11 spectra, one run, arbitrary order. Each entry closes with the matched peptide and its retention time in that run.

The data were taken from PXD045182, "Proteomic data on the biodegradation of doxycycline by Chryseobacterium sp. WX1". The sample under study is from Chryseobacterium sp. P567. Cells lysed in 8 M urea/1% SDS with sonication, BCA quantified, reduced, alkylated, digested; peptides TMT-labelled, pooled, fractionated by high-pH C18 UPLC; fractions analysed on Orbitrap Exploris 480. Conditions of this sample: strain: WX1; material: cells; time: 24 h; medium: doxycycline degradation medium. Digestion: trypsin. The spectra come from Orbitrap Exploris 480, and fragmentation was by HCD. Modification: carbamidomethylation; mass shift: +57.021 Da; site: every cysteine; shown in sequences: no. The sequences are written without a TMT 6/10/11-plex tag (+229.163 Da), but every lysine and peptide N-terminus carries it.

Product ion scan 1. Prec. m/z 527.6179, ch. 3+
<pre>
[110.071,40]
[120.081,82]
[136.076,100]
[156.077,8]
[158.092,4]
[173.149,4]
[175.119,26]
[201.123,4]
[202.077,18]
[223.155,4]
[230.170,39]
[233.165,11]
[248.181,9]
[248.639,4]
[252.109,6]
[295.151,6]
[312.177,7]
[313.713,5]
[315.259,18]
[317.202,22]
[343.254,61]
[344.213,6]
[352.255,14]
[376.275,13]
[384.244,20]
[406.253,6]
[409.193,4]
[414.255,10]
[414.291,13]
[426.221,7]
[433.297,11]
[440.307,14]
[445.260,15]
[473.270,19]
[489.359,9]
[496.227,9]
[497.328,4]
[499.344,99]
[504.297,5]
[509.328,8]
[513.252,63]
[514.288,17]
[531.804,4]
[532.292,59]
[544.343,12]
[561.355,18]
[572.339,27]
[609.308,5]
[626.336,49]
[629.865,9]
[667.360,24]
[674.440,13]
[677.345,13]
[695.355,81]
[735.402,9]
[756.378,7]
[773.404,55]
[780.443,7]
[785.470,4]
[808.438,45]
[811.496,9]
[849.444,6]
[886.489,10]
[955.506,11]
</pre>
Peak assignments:
175.119 y1
312.177 y2
426.221 y3
513.252 y4
626.336 y5
773.404 y6
886.489 y7
344.213 b1
445.260 b2
532.292 b3
695.355 b4
808.438 b5
955.506 b6
158.092 y1-17
295.151 y2-17
409.193 y3-17
496.227 y4-17
609.308 y5-17
756.378 y6-17
677.345 b4-18
504.297 a3
667.360 a4
780.443 a5
201.123 IS internal
252.109 NH internal
110.071 Imm-H
120.081 Imm-F
136.076 Imm-Y
230.170 whole tag
Interpretation: NTSYLFISNHR
Conf.: 0.99
Retention time: 25.8 min

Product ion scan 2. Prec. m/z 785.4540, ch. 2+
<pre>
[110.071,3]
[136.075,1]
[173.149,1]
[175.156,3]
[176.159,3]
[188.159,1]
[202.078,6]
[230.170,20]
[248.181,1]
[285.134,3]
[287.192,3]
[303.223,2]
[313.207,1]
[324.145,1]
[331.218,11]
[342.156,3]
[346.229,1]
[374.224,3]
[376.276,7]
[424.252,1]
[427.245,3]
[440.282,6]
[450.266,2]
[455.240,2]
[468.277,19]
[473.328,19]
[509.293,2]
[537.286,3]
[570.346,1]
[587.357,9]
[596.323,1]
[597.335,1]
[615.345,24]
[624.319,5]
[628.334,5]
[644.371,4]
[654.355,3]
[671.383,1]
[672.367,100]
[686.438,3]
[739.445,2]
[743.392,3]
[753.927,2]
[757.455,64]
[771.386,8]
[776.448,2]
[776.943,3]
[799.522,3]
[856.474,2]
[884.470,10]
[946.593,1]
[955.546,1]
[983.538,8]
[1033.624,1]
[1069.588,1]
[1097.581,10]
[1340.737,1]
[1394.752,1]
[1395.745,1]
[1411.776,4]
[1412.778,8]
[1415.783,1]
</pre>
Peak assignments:
376.276 y1
473.328 y2
686.438 y4
799.522 y5
946.593 y6
1033.624 y7
287.192 b1
374.224 b2
537.286 b3
624.319 b4
771.386 b5
884.470 b6
983.538 b7
1097.581 b8
570.346 y3-17
346.229 a2
509.293 a3
596.323 a4
743.392 a5
856.474 a6
955.546 a7
1069.588 a8
776.448 parent-18(2+)
776.943 parent-17(2+)
424.252 LVNP internal
136.075 Imm-Y
230.170 whole tag
Interpretation: GSYSFLVNPK
Conf.: 0.99
Retention time: 32.5 min

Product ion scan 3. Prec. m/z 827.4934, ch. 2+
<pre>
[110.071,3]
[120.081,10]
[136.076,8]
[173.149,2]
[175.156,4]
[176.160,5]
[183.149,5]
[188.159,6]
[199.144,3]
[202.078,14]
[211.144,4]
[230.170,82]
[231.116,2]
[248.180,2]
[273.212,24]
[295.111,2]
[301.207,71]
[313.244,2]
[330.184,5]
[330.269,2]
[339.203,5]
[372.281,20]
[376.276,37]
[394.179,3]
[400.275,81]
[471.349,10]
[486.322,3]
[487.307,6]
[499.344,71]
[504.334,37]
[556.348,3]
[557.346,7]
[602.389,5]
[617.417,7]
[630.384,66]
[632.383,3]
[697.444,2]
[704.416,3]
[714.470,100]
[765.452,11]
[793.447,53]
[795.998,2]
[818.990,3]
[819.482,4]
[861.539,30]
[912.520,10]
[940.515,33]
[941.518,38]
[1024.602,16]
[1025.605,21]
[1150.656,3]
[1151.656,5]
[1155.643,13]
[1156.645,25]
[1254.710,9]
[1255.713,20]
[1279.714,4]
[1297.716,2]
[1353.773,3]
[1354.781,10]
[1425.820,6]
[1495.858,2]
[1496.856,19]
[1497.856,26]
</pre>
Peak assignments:
376.276 y1
504.334 y2
617.417 y3
714.470 y4
861.539 y5
1024.602 y6
1155.643 y7
1254.710 y8
1353.773 y9
301.207 b1
400.275 b2
499.344 b3
630.384 b4
793.447 b5
940.515 b6
1150.656 b8
486.322 y2-18
487.307 y2-17
697.444 y4-17
273.212 a1
372.281 a2
471.349 a3
602.389 a4
765.452 a5
912.520 a6
183.149 PI-28 internal
199.144 VV internal
211.144 PI internal
231.116 VM internal
295.111 MY internal
330.184 VVM internal
339.203 PIQ internal
394.179 VMY internal
120.081 Imm-F
136.076 Imm-Y
230.170 whole tag
941.518 b6 isotope
1025.605 y6 isotope
Interpretation: AVVMYFPIQK
Conf.: 0.99
Retention time: 40.9 min

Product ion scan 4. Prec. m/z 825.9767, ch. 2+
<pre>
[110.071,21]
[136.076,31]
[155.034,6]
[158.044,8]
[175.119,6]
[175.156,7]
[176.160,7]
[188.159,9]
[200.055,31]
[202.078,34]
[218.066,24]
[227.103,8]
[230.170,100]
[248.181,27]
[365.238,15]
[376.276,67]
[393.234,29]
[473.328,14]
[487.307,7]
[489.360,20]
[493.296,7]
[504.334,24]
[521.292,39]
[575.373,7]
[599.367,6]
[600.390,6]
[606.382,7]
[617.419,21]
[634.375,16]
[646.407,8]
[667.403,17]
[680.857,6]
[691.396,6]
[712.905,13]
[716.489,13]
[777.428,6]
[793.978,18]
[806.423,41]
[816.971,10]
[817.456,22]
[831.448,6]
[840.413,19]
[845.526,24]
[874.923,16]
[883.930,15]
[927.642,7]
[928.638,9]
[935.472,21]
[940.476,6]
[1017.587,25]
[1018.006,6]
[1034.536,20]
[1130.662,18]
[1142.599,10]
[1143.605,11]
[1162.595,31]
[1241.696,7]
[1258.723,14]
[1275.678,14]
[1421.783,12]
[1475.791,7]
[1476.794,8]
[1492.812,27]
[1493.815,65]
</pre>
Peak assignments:
376.276 y1
489.360 y2
617.419 y3
716.489 y4
845.526 y5
1017.587 y7
1130.662 y8
1258.723 y9
393.234 b1
521.292 b2
634.375 b3
691.396 b4
806.423 b5
935.472 b6
1034.536 b7
1162.595 b8
1275.678 b9
600.390 y3-17
1241.696 y9-17
365.238 a1
493.296 a2
606.382 a3
816.971 parent-18(2+)
136.076 Imm-Y
230.170 whole tag
Interpretation: YQLGDEVQIK
Conf.: 0.99
Retention time: 31.2 min

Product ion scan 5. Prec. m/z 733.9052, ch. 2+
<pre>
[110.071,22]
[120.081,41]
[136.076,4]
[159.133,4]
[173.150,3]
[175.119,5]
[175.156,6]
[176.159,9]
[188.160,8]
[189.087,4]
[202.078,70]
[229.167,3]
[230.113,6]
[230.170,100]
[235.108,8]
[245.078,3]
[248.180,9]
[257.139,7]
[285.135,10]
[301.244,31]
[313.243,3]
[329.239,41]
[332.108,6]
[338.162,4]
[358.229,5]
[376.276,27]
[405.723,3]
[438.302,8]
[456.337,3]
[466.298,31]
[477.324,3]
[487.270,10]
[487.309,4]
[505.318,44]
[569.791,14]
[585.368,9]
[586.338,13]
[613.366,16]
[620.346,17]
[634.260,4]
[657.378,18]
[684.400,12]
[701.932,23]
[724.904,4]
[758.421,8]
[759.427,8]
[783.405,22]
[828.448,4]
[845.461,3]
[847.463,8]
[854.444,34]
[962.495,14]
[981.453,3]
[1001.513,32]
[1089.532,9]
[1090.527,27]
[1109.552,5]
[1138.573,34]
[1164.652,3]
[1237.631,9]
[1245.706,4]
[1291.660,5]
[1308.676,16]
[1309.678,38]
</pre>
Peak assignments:
376.276 y1
505.318 y2
620.346 y3
783.405 y4
854.444 y5
1001.513 y6
1138.573 y7
569.791 y7(2+)
329.239 b1
466.298 b2
613.366 b3
684.400 b4
847.463 b5
962.495 b6
487.309 y2-18
301.244 a1
438.302 a2
585.368 a3
724.904 parent-18(2+)
235.108 AY internal
245.078 DE internal
257.139 HF-28 internal
285.135 HF internal
110.071 Imm-H
120.081 Imm-F
136.076 Imm-Y
230.170 whole tag
Interpretation: VHFAYDEK
Conf.: 0.99
Retention time: 23.5 min

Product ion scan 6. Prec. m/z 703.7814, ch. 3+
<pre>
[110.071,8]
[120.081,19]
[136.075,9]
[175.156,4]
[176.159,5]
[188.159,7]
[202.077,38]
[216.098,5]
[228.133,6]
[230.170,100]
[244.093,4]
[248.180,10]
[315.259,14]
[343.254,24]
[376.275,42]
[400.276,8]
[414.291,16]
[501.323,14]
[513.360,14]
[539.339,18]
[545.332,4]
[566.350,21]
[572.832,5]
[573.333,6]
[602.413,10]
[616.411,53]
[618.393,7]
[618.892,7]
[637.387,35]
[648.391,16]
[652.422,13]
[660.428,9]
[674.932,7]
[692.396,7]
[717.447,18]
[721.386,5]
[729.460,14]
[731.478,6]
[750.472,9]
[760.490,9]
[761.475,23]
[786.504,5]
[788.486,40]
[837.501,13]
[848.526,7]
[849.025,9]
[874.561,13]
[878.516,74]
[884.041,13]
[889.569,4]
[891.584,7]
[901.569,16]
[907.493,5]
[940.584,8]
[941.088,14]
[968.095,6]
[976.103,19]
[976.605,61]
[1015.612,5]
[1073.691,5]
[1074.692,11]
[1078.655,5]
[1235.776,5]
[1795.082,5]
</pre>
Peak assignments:
376.275 y1
539.339 y2
652.422 y3
878.516 y5
1235.776 y6
618.393 y6(2+)
674.932 y7(2+)
731.478 y8(2+)
848.526 y10(2+)
884.041 y11(2+)
343.254 b1
414.291 b2
501.323 b3
648.391 b4
761.475 b5
874.561 b6
616.411 b7(2+)
729.460 b9(2+)
315.259 a1
120.081 Imm-F
136.075 Imm-Y
230.170 whole tag
618.892 y6(2+) isotope
849.025 y10(2+) isotope
Interpretation: LASFLLKPEIYK
Conf.: 0.99
Retention time: 42.2 min

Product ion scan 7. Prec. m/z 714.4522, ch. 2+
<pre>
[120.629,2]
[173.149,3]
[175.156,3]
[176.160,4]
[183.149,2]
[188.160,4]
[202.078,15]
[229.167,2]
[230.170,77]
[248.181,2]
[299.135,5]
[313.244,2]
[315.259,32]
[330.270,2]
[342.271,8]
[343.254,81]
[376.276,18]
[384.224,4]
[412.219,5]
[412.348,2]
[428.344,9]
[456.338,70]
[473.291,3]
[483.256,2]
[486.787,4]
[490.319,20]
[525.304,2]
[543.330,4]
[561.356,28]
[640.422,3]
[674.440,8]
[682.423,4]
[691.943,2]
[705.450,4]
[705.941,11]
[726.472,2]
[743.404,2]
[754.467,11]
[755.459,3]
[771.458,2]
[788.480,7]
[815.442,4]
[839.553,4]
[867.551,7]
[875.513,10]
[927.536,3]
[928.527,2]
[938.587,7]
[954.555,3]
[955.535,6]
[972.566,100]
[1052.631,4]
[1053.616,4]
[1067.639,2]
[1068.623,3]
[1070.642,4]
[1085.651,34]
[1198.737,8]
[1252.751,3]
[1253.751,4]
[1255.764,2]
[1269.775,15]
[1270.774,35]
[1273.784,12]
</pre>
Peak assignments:
376.276 y1
490.319 y2
561.356 y3
674.440 y4
788.480 y5
875.513 y6
972.566 y7
486.787 y7(2+)
1085.651 y8
543.330 y8(2+)
343.254 b1
456.338 b2
640.422 b4
754.467 b5
867.551 b6
938.587 b7
1052.631 b8
473.291 y2-17
771.458 y5-17
954.555 y7-18
955.535 y7-17
1067.639 y8-18
1068.623 y8-17
315.259 a1
428.344 a2
726.472 a5
839.553 a6
705.450 parent-18(2+)
705.941 parent-17(2+)
299.135 PSN internal
412.219 LPSN internal
483.256 PSNIA internal
230.170 whole tag
Interpretation: ILPSNIANK
Conf.: 0.99
Retention time: 31.9 min

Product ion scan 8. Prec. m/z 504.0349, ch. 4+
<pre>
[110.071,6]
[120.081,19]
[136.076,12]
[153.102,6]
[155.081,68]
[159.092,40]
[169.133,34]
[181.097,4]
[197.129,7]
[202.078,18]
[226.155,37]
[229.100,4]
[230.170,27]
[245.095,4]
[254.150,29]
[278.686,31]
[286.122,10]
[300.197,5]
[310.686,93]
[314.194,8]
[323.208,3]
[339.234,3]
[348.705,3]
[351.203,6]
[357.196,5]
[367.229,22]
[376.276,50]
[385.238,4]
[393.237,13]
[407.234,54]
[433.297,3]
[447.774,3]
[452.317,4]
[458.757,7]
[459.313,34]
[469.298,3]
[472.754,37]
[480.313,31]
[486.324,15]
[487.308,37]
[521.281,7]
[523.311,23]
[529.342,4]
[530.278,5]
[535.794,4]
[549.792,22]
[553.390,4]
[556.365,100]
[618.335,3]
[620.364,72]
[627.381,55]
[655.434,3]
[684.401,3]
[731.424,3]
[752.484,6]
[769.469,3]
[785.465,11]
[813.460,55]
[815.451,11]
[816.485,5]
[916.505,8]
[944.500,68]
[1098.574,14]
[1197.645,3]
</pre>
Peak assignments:
376.276 y1
523.311 y2
620.364 y3
310.686 y3(2+)
816.485 y5
367.229 b1
480.313 b2
627.381 b3
314.194 b3(2+)
813.460 b4
407.234 b4(2+)
944.500 b5
472.754 b5(2+)
521.281 b6(2+)
1098.574 b7
549.792 b7(2+)
1197.645 b8
459.313 y2-64
556.365 y3-64
278.686 y3-64(2+)
655.434 y4-64
752.484 y5-64
339.234 a1
452.317 a2
785.465 a4
916.505 a5
155.081 PG internal
169.133 VP-28 internal
197.129 VP internal
229.100 MP internal
245.095 PM[Oxidation] internal
254.150 PGV internal
286.122 MPG internal
351.203 PGVP internal
110.071 Imm-H
120.081 Imm-F
159.092 Imm-W
230.170 whole tag
Interpretation: HIFWMPGVPVPM[Oxidation]K
Conf.: 0.99
Retention time: 40.0 min

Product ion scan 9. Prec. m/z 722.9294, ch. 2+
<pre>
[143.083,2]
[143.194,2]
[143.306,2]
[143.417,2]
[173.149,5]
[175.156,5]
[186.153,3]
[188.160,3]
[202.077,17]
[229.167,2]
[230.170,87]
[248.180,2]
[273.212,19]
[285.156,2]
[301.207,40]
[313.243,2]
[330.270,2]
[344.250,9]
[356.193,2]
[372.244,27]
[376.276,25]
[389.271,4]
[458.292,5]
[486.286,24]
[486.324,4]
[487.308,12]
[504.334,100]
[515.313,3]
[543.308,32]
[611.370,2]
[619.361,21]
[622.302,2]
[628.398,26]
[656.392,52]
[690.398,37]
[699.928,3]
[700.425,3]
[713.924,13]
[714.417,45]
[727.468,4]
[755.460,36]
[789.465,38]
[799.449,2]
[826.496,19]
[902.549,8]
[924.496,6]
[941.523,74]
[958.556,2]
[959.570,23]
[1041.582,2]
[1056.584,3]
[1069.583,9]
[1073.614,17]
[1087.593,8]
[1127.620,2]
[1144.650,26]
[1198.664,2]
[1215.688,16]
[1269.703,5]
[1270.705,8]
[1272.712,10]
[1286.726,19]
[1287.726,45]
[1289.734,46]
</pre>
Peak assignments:
376.276 y1
504.334 y2
619.361 y3
690.398 y4
789.465 y5
902.549 y6
959.570 y7
1073.614 y8
1144.650 y9
301.207 b1
372.244 b2
486.286 b3
543.308 b4
656.392 b5
755.460 b6
826.496 b7
941.523 b8
1069.583 b9
486.324 y2-18
487.308 y2-17
1056.584 y8-17
1127.620 y9-17
924.496 b8-17
273.212 a1
344.250 a2
458.292 a3
515.313 a4
628.398 a5
727.468 a6
1041.582 a9
713.924 parent-18(2+)
714.417 parent-17(2+)
285.156 NGI internal
356.193 ANGI internal
230.170 whole tag
Interpretation: AANGIVADQK
Conf.: 0.99
Retention time: 19.9 min

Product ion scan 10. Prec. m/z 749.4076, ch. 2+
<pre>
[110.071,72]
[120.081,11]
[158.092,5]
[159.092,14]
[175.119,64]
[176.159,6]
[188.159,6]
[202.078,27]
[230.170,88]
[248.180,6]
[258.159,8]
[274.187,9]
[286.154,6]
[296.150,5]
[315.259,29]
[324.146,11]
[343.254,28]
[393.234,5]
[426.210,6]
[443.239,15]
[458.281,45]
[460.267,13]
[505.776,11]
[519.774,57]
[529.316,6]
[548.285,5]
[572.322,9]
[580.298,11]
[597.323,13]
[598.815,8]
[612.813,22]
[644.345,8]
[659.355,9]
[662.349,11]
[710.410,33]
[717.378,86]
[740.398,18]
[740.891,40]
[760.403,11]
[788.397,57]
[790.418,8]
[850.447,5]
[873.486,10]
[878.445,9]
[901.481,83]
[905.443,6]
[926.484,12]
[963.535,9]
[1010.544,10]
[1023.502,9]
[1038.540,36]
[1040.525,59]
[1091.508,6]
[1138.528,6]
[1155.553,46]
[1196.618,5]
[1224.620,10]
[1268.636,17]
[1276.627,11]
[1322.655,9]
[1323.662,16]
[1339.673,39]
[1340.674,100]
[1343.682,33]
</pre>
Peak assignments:
175.119 y1
274.187 y2
460.267 y3
597.323 y4
710.410 y5
926.484 y7
1040.525 y8
1155.553 y9
343.254 b1
458.281 b2
572.322 b3
659.355 b4
788.397 b5
901.481 b6
1038.540 b7
519.774 b7(2+)
1224.620 b8
612.813 b8(2+)
662.349 b9(2+)
158.092 y1-17
443.239 y3-17
580.298 y4-17
1023.502 y8-17
1138.528 y9-17
315.259 a1
760.403 a5
873.486 a6
1010.544 a7
1196.618 a8
740.398 parent-18(2+)
740.891 parent-17(2+)
258.159 WV-28 internal
286.154 WV internal
296.150 HW-28 internal
324.146 HW internal
110.071 Imm-H
159.092 Imm-W
230.170 whole tag
Interpretation: IDNSELHWVR
Conf.: 0.99
Retention time: 28.0 min

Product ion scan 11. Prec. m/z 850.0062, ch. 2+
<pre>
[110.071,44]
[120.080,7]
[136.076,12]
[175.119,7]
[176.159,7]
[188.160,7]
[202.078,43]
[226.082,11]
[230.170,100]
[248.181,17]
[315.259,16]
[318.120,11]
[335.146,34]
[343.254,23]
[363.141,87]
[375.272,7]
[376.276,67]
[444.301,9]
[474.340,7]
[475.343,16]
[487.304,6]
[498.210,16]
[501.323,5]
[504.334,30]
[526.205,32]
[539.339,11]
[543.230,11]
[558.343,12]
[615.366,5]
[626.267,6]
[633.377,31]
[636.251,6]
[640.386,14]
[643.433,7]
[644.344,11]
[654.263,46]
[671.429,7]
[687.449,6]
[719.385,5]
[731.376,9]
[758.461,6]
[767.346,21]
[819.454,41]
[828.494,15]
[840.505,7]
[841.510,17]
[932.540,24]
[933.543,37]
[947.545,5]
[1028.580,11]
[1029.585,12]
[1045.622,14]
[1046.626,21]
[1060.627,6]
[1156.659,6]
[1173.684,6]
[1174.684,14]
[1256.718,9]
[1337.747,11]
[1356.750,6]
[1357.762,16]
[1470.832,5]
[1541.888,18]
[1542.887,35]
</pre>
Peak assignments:
376.276 y1
539.339 y2
640.386 y3
840.505 y5
1028.580 y7
1356.750 y11
343.254 b1
444.301 b2
501.323 b3
558.343 b4
671.429 b5
758.461 b6
315.259 a1
643.433 a5
136.076 Imm-Y
230.170 whole tag
1029.585 y7 isotope
Interpretation: LTGGISTSITYK
Conf.: 0.99
Retention time: 32.5 min